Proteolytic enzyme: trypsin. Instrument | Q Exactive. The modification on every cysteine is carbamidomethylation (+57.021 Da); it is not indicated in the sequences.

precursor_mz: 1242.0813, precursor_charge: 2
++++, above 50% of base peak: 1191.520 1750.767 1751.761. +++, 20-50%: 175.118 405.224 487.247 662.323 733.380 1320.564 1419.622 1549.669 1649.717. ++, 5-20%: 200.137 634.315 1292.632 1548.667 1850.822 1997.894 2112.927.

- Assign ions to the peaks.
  {"175.12": "y1 +R", "405.22": "y3 +VM", "662.32": "y6 +AAD", "1191.52": "y10", "1320.56": "y11 +E", "1419.62": "y12 +V", "1548.67": "y13 +E", "1649.72": "y14 +T", "1750.77": "y15 +T", "487.25": "b5", "634.32": "b6 +F", "733.38": "b7 +V", "1292.63": "b12", "200.14": "internal AK", "1549.67": "y13 isotope", "1751.76": "y15 isotope"}

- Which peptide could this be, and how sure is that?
  TAAKDFVTTEVEPMWDAADVMR (confident, 99%)

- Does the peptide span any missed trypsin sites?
  Yes: after K4 (1 in all).

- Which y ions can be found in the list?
  y1, y3, y6, y10, y11, y12, y13, y14 and y15.

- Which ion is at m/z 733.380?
  m/z 733.380 is identified as b7, representing the first 7 residues (TAAKDFV), charge 1+.